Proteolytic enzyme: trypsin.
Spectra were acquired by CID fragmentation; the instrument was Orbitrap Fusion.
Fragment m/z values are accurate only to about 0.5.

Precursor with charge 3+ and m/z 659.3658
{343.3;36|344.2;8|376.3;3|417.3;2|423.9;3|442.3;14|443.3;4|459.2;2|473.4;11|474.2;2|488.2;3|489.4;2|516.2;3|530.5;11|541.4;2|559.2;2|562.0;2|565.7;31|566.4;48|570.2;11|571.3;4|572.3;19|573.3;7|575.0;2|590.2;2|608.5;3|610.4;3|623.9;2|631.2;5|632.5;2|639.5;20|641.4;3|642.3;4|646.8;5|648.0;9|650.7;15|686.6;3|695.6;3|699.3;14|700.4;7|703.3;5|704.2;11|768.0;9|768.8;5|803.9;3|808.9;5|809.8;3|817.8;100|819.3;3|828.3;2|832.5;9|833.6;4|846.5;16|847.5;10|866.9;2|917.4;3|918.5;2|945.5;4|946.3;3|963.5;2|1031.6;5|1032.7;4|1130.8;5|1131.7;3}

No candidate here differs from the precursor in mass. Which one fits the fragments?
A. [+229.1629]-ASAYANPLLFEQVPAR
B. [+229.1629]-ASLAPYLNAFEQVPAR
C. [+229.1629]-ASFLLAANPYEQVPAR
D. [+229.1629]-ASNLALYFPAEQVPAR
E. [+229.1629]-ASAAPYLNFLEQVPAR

Option: B; peptide: [+229.1629]-ASLAPYLNAFEQVPAR. The number of matched b and y ions is 9 for A, 15 for B, 8 for C, 5 for D and 6 for E.

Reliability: near certain
What each peak is:
ion	m/z
y3	343.3
y4	442.3
y4 M+1	443.3
a3 or b7++	473.4
b8++	530.5
b9++	565.7
b4	572.3
b4 M+1	573.3
b10++	639.5
y6	699.3
y6 M+1	700.4
b11++	704.2
b12++	768.0
b13++	817.8
b6	832.5
b6 M+1	833.6
y7	846.5
y7 M+1	847.5
b7	945.5
b7 M+1	946.3
y9	1031.6
y9 M+1	1032.7
b9	1130.8
b9 M+1	1131.7